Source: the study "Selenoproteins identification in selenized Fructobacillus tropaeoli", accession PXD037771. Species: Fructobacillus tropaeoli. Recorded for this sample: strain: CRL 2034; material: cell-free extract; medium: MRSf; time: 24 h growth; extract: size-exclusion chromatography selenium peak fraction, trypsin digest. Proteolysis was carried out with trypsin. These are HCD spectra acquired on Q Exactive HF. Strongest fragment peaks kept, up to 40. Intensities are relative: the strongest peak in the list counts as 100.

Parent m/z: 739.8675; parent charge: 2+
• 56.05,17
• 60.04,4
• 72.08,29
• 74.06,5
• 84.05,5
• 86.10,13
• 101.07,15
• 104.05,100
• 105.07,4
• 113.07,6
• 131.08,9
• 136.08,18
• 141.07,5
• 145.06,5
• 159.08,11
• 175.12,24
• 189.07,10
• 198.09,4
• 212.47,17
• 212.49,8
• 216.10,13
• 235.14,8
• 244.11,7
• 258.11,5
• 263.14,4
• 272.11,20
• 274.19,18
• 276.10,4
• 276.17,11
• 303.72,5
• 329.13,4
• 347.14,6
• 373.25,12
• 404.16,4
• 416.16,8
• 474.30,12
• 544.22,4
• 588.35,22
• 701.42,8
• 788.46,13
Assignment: GTMGSQESINTVVR
Confidence in the match: 99%
Calculated mass: 1477.7195 Da | Bond coverage: 9 of 13 | Measured neutral mass: 1477.720 Da | Order taken from the database: G1-T2, M3-G4, S5-E7
Matched peaks: {"immonium S": 60.04, "immonium V": 72.08, "immonium T": 74.06, "immonium E-H2O": 84.05, "immonium L/I": 86.10, "immonium Q": 101.07, "immonium M": 104.05, "a2": 131.08, "b2-H2O": 141.07, "internal GS": 145.06, "b2": 159.08, "y1": 175.12, "internal MG": 189.07, "internal SQ-H2O": 198.09, "internal SQ": 216.10, "internal QE": 258.11, "b3-H2O": 272.11, "y2": 274.19, "internal MGS": 276.10, "b4-H2O": 329.13, "b4": 347.14, "y3": 373.25, "internal MGSQ": 404.16, "b5-H2O": 416.16, "y4": 474.30, "b6-H2O": 544.22, "y5": 588.35, "y6": 701.42, "y7": 788.46}